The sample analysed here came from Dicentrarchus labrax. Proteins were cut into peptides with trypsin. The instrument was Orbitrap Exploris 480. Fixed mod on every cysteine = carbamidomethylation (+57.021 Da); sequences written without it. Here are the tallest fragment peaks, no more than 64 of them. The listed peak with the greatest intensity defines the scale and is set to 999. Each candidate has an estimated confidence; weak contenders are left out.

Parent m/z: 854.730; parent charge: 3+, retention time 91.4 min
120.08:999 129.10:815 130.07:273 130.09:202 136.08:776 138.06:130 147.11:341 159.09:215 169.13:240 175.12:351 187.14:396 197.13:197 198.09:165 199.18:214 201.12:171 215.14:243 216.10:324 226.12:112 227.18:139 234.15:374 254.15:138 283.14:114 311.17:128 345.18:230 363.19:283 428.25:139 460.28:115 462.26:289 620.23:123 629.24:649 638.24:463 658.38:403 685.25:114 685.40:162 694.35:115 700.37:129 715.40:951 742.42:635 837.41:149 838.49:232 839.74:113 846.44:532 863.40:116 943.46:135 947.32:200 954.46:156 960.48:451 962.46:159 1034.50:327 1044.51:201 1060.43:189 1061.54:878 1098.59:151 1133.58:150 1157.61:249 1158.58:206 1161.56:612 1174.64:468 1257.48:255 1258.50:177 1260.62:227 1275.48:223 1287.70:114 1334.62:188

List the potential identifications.
FSM[Oxidation]SSEM[Oxidation]DLNTLLTNMGPVVESK
P(correct): 0.99

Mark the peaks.
120.08: immonium F, 129.10: y1-H2O, 130.09: y1-NH3, 147.11: y1, 234.15: y2, 254.15: internal-GPV, 345.18: y3-H2O, 363.19: y3, 462.26: y4, 658.38: y6, 685.25: b6, 715.40: y7, 846.44: y8, 943.46: y9-NH3, 947.32: b8, 960.48: y9, 1044.51: y10-NH3, 1061.54: y10, 1257.48: b11-H2O, 1275.48: b11, 1287.70: y12

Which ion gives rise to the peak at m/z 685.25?
That's b6 at m/z 685.25, in other words the first 6 residues (FSMSSE), charge 1+.

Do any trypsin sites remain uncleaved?
There are none.